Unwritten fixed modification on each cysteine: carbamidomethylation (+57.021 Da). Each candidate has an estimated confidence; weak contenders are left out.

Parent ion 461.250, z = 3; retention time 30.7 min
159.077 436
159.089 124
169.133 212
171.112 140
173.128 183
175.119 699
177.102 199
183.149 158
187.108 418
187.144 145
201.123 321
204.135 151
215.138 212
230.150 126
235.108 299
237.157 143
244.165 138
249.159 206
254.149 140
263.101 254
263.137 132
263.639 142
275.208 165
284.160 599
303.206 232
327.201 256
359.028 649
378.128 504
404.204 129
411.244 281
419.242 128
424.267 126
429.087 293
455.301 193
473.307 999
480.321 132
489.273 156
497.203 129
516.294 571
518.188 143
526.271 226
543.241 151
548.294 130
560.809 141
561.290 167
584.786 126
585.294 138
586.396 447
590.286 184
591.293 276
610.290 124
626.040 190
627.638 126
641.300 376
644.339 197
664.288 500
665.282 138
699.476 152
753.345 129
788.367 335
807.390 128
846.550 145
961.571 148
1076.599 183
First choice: SAFDDFILPTKK 0.99
Formula: C65H100N14O19
Calculated mass: 1380.7289 Da
Explained intensity: 26%
Backbone bonds with an ion: 8 of 11
Observed mass: 1380.728 Da
Residues whose order the peaks leave open: S1-A2, P9-T10
What each peak is:
159.077 436 b2
159.089 124 none
169.133 212 none
171.112 140 none
173.128 183 none
175.119 699 none
177.102 199 none
183.149 158 none
187.108 418 none
187.144 145 none
201.123 321 none
204.135 151 none
215.138 212 none
230.150 126 none
235.108 299 none
237.157 143 y4++
244.165 138 none
249.159 206 none
254.149 140 none
263.101 254 none
263.137 132 none
263.639 142 none
275.208 165 y2
284.160 599 none
303.206 232 none
327.201 256 int. PTK
359.028 649 none
378.128 504 int. FDD
404.204 129 none
411.244 281 none
419.242 128 none
424.267 126 none
429.087 293 none
455.301 193 y4-H2O
473.307 999 y4
480.321 132 none
489.273 156 int. DFIL
497.203 129 none
516.294 571 none
518.188 143 b5-H2O
526.271 226 none
543.241 151 none
548.294 130 none
560.809 141 none
561.290 167 none
584.786 126 none
585.294 138 none
586.396 447 y5
590.286 184 none
591.293 276 none
610.290 124 none
626.040 190 none
627.638 126 none
641.300 376 none
644.339 197 none
664.288 500 none
665.282 138 none
699.476 152 y6
753.345 129 none
788.367 335 none
807.390 128 none
846.550 145 y7
961.571 148 y8
1076.599 183 y9

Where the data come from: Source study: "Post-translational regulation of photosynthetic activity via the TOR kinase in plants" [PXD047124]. Taxon: Nicotiana benthamiana. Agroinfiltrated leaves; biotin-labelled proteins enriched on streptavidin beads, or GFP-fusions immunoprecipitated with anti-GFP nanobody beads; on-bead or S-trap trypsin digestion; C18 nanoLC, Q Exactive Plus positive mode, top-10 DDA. Sample details: material: leaf; treatment: vehicle (DMSO). The protease here was trypsin. The data were collected using HCD fragmentation.